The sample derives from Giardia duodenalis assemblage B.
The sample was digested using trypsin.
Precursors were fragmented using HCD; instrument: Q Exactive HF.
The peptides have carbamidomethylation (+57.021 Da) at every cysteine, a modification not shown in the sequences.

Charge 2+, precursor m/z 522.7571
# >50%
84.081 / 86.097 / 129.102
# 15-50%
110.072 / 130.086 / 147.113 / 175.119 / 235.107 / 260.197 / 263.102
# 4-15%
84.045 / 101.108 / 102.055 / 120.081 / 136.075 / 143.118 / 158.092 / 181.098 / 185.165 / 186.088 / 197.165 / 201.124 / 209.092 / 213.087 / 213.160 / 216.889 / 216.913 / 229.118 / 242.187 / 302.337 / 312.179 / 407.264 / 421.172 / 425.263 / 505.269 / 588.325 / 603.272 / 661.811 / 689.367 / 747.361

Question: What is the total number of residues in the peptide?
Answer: 8 residues.

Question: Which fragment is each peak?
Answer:
175.119 → y(1) +R
312.179 → y(2) +H
425.263 → y(3) +L
588.325 → y(4) +Y
689.367 → y(5) +T
158.092 → y(1)-17
209.092 → b(2)-18
102.055 → a(1)
84.045 → immonium E-18
86.097 → immonium L/I
110.072 → immonium H
136.075 → immonium Y

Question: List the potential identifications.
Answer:
1. EPETYLHR, probability 99%

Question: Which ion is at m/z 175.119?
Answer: The signal at m/z 175.119 is annotated y(1): the last residue (R), charge 1+.